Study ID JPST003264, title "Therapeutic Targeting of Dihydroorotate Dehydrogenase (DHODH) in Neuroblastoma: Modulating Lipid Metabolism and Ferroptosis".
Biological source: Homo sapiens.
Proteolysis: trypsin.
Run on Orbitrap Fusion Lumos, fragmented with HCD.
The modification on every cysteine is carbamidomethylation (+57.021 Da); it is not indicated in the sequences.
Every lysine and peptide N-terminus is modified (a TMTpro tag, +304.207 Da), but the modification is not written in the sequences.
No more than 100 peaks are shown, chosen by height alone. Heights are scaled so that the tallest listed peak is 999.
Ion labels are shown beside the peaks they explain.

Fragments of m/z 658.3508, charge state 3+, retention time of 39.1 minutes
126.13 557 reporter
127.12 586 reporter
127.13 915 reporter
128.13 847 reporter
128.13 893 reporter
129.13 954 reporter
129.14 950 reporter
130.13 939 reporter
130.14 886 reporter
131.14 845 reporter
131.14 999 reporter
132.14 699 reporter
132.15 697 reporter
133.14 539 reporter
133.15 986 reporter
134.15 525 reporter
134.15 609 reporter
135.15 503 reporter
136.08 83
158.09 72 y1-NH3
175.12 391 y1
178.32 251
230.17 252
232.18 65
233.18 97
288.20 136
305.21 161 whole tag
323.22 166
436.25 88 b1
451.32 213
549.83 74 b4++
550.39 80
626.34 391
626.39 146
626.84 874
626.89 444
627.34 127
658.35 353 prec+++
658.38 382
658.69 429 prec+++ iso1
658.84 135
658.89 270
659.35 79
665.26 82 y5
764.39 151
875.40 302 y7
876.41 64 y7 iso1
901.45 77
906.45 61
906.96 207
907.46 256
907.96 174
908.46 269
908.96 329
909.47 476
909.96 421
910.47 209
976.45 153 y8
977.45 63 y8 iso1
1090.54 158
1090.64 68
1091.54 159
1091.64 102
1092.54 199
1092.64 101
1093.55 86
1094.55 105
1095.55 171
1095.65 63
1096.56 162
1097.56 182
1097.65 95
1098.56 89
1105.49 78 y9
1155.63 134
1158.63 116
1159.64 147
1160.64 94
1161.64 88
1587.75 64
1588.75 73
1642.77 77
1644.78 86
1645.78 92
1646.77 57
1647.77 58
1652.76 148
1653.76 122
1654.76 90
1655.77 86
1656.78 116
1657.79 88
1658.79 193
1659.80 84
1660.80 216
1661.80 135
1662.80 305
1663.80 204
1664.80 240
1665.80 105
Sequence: MKETPLSNCER
Match probability: 90%
Modifications: only the fixed ones | Bond coverage: 6 of 10 | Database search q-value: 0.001 | Source protein: Exosome complex component RRP45 (EXOSC9, Q06265) | Precursor neutral mass: 1972.031 Da